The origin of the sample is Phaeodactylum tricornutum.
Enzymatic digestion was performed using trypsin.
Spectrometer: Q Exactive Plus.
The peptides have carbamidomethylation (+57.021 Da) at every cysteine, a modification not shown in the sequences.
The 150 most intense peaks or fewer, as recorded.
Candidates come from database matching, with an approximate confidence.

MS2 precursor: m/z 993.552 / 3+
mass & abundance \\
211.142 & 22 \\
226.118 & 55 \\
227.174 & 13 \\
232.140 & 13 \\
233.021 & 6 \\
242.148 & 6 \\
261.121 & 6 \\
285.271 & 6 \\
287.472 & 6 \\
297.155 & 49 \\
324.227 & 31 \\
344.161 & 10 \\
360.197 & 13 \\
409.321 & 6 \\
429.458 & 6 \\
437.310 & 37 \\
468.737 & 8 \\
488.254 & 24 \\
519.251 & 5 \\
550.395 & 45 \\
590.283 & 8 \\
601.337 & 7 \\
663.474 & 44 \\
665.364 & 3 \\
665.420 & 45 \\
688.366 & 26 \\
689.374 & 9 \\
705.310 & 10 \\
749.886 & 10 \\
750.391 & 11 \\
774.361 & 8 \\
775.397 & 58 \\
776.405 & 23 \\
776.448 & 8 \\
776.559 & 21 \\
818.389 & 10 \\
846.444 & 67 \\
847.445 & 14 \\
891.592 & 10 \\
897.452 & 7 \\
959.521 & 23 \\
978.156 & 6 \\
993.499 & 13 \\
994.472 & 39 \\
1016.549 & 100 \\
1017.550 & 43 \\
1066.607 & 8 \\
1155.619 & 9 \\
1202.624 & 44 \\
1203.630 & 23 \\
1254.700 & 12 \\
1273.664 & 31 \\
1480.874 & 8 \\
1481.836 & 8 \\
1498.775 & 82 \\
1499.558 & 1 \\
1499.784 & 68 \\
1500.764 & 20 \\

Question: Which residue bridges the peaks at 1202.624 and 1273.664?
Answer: The gap equals 71.040 and corresponds to alanine (A), which has a residue mass of 71.037.

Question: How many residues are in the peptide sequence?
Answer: Number of residues: 27.

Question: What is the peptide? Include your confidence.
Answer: ILPLLLLDPYTEVPQAWGLASSLQQGR [99%]

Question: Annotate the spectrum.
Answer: 1016.549 (y10) | 1498.775 (y14) | 1499.784 (y14 M+1) | 846.444 (y8) | 775.397 (y7) | 226.118 (int(PQ)) | 297.155 (int(PQA)) | 550.395 (b5) | 665.420 (int(PLLLLD)) | 1202.624 (y11) | 663.474 (b6) | 1017.550 (y10 M+1) | 437.310 (b4) | 1273.664 (y12) | 324.227 (b3) | 688.366 (y6) | 488.254 (y4) | 959.521 (y9) | 1203.630 (y11 M+1) | 776.405 (y7 M+1) | 211.142 (int(LP)) | 776.559 (b7) | 847.445 (y8 M+1) | 227.174 (b2) | 232.140 (y2) | 360.197 (y3) | 750.391 (y14++ M+1) | 749.886 (y14++) | 891.592 (b8) | 689.374 (y6 M+1) | 590.283 (int(PYTEV)) | 1480.874 (b13) | 601.337 (y5) | 242.148 (int(LQ)) | 261.121 (int(PY))